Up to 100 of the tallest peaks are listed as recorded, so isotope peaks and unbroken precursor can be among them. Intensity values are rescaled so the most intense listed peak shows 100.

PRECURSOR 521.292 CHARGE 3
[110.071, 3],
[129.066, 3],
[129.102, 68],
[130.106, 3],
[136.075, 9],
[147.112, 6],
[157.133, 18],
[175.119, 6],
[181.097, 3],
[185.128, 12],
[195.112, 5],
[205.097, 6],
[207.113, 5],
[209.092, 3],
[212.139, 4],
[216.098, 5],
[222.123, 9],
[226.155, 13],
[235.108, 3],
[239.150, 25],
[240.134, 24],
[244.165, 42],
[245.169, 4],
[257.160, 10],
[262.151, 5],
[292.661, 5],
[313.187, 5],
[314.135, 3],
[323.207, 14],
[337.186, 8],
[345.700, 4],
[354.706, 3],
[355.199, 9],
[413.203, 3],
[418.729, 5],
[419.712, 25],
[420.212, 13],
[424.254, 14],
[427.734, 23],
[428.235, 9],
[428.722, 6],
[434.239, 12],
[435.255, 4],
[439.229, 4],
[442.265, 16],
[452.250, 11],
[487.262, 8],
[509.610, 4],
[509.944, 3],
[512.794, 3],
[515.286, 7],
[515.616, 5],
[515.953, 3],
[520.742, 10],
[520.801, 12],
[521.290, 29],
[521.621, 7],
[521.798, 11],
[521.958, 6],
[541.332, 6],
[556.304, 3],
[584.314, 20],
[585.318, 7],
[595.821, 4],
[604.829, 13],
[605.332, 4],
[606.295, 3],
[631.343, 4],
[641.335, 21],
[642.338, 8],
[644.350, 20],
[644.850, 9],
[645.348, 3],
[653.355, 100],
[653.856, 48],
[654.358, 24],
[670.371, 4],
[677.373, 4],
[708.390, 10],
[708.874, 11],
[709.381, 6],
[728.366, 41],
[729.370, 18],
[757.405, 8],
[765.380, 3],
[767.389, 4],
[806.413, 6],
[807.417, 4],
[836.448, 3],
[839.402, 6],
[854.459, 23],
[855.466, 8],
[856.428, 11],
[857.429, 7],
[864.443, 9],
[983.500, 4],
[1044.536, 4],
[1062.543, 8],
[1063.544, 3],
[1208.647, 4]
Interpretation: no peptide assigned
Measured neutral mass: 1560.854 Da

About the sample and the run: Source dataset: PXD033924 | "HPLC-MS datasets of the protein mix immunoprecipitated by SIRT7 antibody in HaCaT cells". Sample organism: Homo sapiens. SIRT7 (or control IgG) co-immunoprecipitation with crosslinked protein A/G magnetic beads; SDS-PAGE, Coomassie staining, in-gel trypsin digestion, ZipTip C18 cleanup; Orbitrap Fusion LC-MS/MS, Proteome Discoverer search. The proteins underwent trypsin digestion. The mass spectrometer used was Orbitrap Fusion, with HCD as the fragmentation method.